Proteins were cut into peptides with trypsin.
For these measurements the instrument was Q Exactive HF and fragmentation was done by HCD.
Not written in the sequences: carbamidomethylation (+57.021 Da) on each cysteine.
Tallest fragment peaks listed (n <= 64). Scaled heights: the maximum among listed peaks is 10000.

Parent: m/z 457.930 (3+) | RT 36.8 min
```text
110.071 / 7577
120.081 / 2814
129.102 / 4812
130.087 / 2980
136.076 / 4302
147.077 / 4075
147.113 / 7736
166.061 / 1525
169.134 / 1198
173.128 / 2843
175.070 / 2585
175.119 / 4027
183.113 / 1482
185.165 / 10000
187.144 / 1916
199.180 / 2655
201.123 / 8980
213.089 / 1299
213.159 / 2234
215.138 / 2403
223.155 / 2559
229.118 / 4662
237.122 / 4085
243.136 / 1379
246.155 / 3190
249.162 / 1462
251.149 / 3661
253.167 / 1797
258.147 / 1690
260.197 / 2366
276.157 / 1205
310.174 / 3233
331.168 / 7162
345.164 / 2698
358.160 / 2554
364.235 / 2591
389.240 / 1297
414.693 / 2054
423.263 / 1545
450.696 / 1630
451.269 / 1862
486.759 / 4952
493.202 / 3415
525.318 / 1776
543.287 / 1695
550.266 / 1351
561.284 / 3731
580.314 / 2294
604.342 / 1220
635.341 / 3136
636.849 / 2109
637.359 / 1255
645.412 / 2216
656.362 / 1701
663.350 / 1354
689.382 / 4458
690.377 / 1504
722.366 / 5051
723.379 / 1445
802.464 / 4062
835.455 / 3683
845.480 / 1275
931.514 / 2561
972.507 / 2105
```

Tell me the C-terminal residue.
Lysine, i.e. K.

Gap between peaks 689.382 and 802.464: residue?
The interval measures 113.082 and matches leucine or isoleucine (L/I), residue mass 113.084.

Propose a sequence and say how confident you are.
VLDLELKGDIEK
Confidence in the match: confident, 99%
Could also be: none close

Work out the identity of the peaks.
129.102 y1-H2O | 130.087 y1-NH3 | 147.113 y1 | 185.165 a2 | 213.159 b2 | 258.147 y2-H2O | 276.157 y2 | 310.174 b3-H2O | 358.160 int(DLE) | 389.240 y3 | 423.263 b4-H2O | 543.287 y5-H2O | 561.284 y5 | 580.314 y10²⁺ | 604.342 b11-H2O²⁺ | 636.849 y11²⁺ | 689.382 y6 | 802.464 y7 | 931.514 y8

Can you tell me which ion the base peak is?
The ion observed at m/z 185.165 is a2. It represents the first 2 residues (VL), charge 1+, minus CO.

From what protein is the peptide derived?
Annexin A1 (ANXA1, P46193), residues 251 to 262; the same sequence is also encoded elsewhere (other genes: 1).